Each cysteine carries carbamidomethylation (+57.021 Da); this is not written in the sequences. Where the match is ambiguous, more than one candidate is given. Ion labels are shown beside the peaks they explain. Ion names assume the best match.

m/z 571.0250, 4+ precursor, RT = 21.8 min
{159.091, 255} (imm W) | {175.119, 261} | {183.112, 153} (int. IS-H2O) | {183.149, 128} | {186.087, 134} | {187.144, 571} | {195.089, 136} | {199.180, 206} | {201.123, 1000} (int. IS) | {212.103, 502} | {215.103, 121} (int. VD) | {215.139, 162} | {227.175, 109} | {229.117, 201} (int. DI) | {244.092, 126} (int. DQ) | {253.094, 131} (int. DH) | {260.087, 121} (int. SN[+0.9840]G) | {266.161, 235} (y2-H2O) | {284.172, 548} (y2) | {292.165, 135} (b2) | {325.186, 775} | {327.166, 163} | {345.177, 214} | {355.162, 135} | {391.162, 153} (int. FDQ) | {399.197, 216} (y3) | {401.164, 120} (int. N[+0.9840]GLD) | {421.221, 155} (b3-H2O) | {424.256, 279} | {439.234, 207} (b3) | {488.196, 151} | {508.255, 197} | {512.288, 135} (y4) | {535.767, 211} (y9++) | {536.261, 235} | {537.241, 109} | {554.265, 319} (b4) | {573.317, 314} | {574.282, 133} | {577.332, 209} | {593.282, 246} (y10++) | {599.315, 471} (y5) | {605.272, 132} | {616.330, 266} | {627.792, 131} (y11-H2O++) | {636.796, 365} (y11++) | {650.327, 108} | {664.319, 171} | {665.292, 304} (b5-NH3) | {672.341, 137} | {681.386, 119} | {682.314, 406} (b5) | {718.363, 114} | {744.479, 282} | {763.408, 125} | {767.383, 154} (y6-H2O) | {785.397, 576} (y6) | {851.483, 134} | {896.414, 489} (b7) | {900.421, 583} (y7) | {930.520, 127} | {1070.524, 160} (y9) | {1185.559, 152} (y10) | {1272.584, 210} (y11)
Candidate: KYFDQVDISN[+0.9840]GLDWSLDHK, confident, 99%
Monoisotopic mass: 2280.0699 Da
Matched intensity: 56%
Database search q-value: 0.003
Protein: Regucalcin (Rgn, Q64374)
Organism: Mus musculus

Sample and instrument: This one is from Mus musculus. Method study using machine learning to classify true peptide chromatographic peaks versus noise in LC-MS/MS data. Tryptic digests of a single mouse liver were analysed unlabelled for algorithm training and evaluation, and as a 1:1 mixture of light and heavy dimethyl-labelled peptides for a quantitative test. Liver homogenized in phase-transfer surfactant, reduced (TCEP), alkylated (iodoacetamide), digested with trypsin and Lys-C, StageTip C18 desalted; optional light/heavy dimethyl labelling; nanoLC (EASY-nLC 1000, C18) with Q Exactive MS/MS. Conditions of this sample: strain: C57BL/6; material: liver; health: healthy adult male; extract: tryptic and Lys-C peptides. Protease: trypsin. MS/MS acquired on Q Exactive.